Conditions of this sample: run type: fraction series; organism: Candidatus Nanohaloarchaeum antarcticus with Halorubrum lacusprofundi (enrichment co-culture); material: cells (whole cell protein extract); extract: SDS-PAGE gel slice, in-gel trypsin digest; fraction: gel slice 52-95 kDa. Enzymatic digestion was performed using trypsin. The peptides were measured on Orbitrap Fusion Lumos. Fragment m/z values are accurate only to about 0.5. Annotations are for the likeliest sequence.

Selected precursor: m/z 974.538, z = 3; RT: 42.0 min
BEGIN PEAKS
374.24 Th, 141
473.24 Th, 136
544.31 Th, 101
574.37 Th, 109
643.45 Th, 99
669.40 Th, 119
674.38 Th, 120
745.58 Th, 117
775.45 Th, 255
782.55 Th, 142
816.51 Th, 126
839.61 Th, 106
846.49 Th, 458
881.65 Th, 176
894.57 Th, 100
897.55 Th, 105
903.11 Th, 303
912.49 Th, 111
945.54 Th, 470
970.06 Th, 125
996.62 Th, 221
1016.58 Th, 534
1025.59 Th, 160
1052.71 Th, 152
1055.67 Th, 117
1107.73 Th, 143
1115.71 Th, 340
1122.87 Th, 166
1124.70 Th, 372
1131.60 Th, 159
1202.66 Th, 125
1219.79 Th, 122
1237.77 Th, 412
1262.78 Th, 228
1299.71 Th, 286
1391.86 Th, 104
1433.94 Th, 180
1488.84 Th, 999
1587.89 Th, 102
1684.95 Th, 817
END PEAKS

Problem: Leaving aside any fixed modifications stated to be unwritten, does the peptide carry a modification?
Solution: No.

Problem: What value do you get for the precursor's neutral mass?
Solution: 2920.592 Da = 3 × (m/z − 1.00728).

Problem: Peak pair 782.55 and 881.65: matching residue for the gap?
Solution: The gap is 99.10, which matches valine (V), residue mass 99.07.

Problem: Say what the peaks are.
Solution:
* 674.38 = y6
* 775.45 = y7
* 846.49 = y8
* 945.54 = y9
* 473.24 = y9++
* 1016.58 = y10
* 1115.71 = y11
* 1262.78 = y12
* 1391.86 = y13
* 1488.84 = y14
* 1587.89 = y15
* 1684.95 = y16
* 669.40 = b6
* 782.55 = b7
* 881.65 = b8
* 996.62 = b9
* 1237.77 = b12
* 1433.94 = b14
* 1107.73 = b11-NH3
* 1219.79 = b12-H2O
* 1124.70 = b11 or b22++

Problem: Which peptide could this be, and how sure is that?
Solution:
1. LVQKEALVDAGIPVPEFVAVATAEGLER 0.99

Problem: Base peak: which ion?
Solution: That's y14 at m/z 1488.84, in other words the last 14 residues (PEFVAVATAEGLER), charge 1+.